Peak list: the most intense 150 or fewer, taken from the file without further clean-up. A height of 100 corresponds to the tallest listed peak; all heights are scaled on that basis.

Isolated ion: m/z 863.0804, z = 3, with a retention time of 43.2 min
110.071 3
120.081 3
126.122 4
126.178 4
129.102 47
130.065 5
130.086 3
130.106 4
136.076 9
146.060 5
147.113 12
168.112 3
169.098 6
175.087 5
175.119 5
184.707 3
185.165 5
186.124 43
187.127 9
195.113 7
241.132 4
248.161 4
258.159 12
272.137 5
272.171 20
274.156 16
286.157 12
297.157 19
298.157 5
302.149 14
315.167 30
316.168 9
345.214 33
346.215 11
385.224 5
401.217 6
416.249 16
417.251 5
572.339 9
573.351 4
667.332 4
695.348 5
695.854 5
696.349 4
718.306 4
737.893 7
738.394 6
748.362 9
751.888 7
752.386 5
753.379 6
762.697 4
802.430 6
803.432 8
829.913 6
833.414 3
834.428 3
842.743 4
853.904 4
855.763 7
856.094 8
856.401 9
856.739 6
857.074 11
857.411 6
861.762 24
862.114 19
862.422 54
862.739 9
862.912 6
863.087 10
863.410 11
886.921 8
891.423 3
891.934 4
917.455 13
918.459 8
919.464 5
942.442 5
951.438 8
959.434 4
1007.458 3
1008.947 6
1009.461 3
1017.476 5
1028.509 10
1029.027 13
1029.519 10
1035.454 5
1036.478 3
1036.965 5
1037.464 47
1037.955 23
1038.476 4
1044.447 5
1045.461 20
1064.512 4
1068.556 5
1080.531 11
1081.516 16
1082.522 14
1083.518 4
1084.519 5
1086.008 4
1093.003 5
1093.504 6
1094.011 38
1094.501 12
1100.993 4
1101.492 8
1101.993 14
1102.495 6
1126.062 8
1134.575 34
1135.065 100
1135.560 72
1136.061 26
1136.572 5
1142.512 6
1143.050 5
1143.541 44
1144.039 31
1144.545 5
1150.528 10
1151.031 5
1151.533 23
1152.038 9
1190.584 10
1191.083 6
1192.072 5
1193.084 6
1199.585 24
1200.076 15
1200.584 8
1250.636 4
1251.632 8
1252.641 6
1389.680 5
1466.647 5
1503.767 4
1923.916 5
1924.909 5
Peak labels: no assignments
Call: none found
Neutral mass: 2586.219 Da

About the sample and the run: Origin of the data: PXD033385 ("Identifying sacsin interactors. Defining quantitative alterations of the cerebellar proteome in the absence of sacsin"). The study's record names Homo sapiens and Mus musculus. Sample conditions: strain: C57BL/6; material: cerebellum; genotype: wild type; extract: whole tissue lysate (8 M urea); method: Orbitrap Exploris 480. Protein digestion was performed with trypsin. Fragmentation was done with HCD.